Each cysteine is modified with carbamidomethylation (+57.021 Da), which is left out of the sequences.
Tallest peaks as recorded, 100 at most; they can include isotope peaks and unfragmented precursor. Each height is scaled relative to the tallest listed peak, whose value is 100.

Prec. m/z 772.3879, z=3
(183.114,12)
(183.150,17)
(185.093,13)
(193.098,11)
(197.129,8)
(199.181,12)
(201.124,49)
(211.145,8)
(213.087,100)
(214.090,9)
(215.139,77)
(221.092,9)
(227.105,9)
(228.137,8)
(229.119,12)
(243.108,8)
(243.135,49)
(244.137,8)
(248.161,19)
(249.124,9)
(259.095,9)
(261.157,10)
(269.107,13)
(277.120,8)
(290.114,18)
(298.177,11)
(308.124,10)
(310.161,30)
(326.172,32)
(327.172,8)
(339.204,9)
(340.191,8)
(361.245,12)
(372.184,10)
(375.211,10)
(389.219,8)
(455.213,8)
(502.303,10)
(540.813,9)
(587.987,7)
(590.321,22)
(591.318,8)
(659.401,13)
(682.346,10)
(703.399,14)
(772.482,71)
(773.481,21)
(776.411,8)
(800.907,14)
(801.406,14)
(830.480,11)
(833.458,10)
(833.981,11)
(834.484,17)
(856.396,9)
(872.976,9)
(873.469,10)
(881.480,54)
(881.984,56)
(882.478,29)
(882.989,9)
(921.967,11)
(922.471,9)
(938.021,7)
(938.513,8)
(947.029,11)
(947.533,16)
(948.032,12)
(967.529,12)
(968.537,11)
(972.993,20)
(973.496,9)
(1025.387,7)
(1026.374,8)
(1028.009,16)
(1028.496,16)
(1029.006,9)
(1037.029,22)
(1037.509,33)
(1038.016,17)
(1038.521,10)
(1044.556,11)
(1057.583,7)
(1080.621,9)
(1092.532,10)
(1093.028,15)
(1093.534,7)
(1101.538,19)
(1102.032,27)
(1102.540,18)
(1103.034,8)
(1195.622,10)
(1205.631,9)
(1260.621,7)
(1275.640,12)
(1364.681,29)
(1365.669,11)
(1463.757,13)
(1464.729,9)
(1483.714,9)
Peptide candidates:
  IEETLEHVCFK(bio)INDLTK (highly likely, 90%)
Molecular formula: C102H163N25O32S2; Precursor error: +3.5 ppm; Precursor neutral mass: 2314.142 Da; Residues whose order the peaks leave open: L5-E6, C9-F10, N13-D14, T16-K17
Assignments:
a2 215.139
b2 243.135
b2 M+1 244.137
y2 248.161
y3 361.245
b3 372.184
b4-H2O 455.213
y5 590.321
y6 703.399
y11++ 800.907
y11++ M+1 801.406
y13++ 921.967
y13++ M+1 922.471
y15-H2O++ 1028.009
y15-NH3++ 1028.496
y15-NH3++ M+1 1029.006
y15++ 1037.029
y7 1057.583
y16-H2O++ 1092.532
y16-NH3++ 1093.028
y16-NH3++ M+1 1093.534
y16++ 1101.538
y16++ M+1 1102.032
y16++ M+2 1102.540
y16++ M+3 1103.034
y9 1364.681
y10 1463.757

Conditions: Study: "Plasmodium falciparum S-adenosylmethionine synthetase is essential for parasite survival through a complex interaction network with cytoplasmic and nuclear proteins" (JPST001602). Sample conditions: organism: Plasmodium falciparum; strain: NF54; extract: streptavidin pull-down of biotinylated proteins; method: nanoLC-MS/MS Orbitrap Exploris 480 DDA positive mode. enzyme=trypsin. Which fragmentation method? HCD.